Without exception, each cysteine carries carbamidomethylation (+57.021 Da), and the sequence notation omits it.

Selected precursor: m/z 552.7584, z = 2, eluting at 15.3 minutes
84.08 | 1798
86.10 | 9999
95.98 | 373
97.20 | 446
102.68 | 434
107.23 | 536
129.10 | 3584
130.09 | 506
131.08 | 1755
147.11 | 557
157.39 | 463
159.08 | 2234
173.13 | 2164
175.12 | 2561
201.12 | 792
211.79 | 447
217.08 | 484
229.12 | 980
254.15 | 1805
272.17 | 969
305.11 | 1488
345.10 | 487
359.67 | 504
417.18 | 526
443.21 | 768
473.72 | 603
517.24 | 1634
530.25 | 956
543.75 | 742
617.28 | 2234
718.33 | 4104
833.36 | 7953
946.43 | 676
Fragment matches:
86.10  immonium L/I
131.08  a2
159.08  b2
173.13  int. SI-CO
175.12  y1
201.12  int. SI
217.08  int. DT
229.12  int. ID
254.15  b3-H2O
359.67  y6++
417.18  y7++
443.21  y3
473.72  y8++
517.24  y9++
530.25  y4
543.75  precursor-H2O++
617.28  y5
718.33  y6
833.36  y7
946.43  y8
Interpretation: ASIDTSSMHR [very strong]
Mods: none; Chemical formula: C43H73N15O17S; Monoisotopic mass: 1103.5030 Da; Share of listed intensity explained: 78%; Bond coverage: 8 of 9; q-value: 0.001; Protein match: Titin (PSYICH_LOCUS13344, A0A9P0D1M7); Organism: Psylliodes chrysocephalus; Measured neutral mass: 1103.502 Da; Order taken from the database: M8-H9

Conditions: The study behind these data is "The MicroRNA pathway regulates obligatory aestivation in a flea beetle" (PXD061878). The sample originates from Psylliodes chrysocephalus. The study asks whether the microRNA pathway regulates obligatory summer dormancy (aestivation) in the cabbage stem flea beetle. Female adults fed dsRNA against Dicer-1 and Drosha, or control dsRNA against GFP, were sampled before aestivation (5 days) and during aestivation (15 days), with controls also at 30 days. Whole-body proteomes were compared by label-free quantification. The sample: material: whole body, adult females (pool of 4). The protein sample was treated with trypsin for digestion. The measurements used Q Exactive as the mass spectrometer and HCD for fragmentation.